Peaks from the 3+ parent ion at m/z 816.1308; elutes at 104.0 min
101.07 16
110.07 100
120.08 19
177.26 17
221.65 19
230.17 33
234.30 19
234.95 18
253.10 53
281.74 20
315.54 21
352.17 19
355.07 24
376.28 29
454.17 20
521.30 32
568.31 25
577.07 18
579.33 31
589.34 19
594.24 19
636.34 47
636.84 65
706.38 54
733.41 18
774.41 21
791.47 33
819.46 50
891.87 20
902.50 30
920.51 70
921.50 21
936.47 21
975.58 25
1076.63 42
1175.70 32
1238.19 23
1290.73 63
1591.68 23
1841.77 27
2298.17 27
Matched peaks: 975.58 y9 | 1076.63 y10 | 1175.70 y11 | 1290.73 y12 | 521.30 b2 | 706.38 b5 | 819.46 b6 | 920.51 b7 | 636.34 b10++ | 902.50 b7-H2O | 791.47 a6 | 253.10 HD internal | 101.07 imm(Q) | 110.07 imm(H) | 230.17 intact tag | 636.84 b10++ isotope
Possible sequences:
- [TMT6plex]-YQAGGLTVHDVTTTLTSLLAR	90%
Modifications: a TMT 6/10/11-plex tag on the N-terminus; Elemental formula: C105[13C]4H181N28[15N]O34; Calculated mass: 2445.3430 Da; Precursor error: +11.2 ppm; Matched intensity: 58%; Bond coverage: 8 of 20; Protein: Epiplakin (Eppk1, Q8R0W0)

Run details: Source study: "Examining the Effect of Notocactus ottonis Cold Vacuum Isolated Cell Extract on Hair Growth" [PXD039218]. Sample conditions: organism: Mus musculus; material: skin; treatment: vehicle (propylene glycol, ethanol, water); time: 1 week; fraction: 4. Peptides were generated by digestion with trypsin. Fragmentation: HCD; instrument: Q Exactive.